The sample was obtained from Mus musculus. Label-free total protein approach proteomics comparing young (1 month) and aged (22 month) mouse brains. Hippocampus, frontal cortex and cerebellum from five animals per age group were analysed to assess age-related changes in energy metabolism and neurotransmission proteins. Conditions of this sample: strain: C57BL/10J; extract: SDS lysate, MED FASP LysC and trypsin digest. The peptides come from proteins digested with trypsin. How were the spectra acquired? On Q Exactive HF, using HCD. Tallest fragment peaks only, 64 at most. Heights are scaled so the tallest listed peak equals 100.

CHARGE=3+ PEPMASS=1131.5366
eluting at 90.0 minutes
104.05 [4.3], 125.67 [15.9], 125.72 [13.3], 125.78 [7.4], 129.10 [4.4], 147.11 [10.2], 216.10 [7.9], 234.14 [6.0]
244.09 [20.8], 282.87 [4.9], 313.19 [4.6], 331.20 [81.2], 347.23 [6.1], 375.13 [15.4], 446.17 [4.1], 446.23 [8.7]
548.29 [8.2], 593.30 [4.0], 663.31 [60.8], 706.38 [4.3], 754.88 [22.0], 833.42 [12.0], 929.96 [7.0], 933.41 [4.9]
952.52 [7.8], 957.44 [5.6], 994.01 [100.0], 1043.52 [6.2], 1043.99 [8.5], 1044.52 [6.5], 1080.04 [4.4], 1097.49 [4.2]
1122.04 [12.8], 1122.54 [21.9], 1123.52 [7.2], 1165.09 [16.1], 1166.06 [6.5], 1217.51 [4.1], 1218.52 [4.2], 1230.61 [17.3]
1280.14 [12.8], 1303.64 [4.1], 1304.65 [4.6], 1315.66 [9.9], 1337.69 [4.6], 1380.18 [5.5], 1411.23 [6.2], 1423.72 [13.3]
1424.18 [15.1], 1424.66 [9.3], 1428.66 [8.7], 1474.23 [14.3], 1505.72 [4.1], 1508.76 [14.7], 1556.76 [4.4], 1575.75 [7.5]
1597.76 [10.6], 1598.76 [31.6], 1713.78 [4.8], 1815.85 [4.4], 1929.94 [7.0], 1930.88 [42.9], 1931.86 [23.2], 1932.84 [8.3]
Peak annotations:
| m/z | ion |
|---|---|
| 147.11 | y1 |
| 952.52 | y8 |
| 1230.61 | y10 |
| 994.01 | y17²⁺ |
| 1080.04 | y19²⁺ |
| 1165.09 | y21²⁺ |
| 1280.14 | y23²⁺ |
| 1315.66 | y24²⁺ |
| 1380.18 | y25²⁺ |
| 1474.23 | y27²⁺ |
| 244.09 | b2 |
| 375.13 | b3 |
| 446.17 | b4 |
| 933.41 | b9 |
| 129.10 | y1-H2O |
| 1217.51 | b12-NH3 |
| 216.10 | a2 |
| 104.05 | Imm-M |
| 1218.52 | b12-NH3 iso1 |
Peptide matches:
* NEMATSEAVMGLGDPRSTMLAYDASSIQYRK (90%)
Modified residues: none
Calculated mass: 3391.5847 Da
Intensity explained: 32%
Bonds covered: 13 of 30
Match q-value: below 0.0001
Protein match: Gamma-aminobutyric acid receptor subunit beta-2 (Gabrb2, P63137)
Position in protein: 413-443
Measured neutral mass: 3391.588 Da